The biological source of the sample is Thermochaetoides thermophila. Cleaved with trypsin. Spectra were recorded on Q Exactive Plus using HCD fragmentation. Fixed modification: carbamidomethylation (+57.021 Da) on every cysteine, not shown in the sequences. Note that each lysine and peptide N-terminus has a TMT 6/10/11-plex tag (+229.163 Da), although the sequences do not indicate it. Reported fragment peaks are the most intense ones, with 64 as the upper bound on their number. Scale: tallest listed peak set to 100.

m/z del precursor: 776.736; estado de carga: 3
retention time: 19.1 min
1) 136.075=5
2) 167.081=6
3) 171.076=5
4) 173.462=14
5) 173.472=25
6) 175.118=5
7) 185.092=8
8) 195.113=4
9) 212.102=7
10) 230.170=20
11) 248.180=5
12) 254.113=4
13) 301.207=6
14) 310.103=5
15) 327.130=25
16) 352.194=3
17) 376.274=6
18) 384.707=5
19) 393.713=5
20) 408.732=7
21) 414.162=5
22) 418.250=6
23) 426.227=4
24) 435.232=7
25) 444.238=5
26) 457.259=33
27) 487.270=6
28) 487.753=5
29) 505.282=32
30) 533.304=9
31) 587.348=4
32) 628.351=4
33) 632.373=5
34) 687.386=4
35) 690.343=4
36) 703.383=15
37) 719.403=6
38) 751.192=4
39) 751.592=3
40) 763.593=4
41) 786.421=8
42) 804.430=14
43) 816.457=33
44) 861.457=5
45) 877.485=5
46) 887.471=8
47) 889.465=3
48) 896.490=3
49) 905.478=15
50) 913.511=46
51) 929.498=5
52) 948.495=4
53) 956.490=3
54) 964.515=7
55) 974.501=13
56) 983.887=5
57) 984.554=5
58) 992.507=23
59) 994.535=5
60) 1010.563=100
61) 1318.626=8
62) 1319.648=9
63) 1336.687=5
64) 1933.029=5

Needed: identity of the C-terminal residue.
The residue is arginine (R).

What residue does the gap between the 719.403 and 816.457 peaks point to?
Gap: 97.054 | Match: proline (P) | Residue mass: 97.053

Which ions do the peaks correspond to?
y1 at 175.118, y5 at 533.304, y6 at 632.373, y7 at 719.403, y8 at 816.457, y8++ at 408.732, y9 at 913.511, y9++ at 457.259, y10 at 1010.563, y13 at 1336.687, b2 at 418.250, b3 at 505.282, b5 at 703.383, b6 at 804.430, b7 at 905.478, b8 at 992.507, b11 at 1318.626, y9-NH3 at 896.490, y13-NH3 at 1319.648, b3-H2O at 487.270, b6-H2O at 786.421, b7-H2O at 887.471, b8-H2O at 974.501, a7 at 877.485, a8 at 964.515, internal SP-H2O at 167.081, internal SP at 185.092, internal PP at 195.113, internal PN at 212.102, internal PND at 327.130, internal SPND at 414.162, whole tag at 230.170

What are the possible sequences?
1. STSPTTTSPNDPPPSVGSTLR (very high, 99%)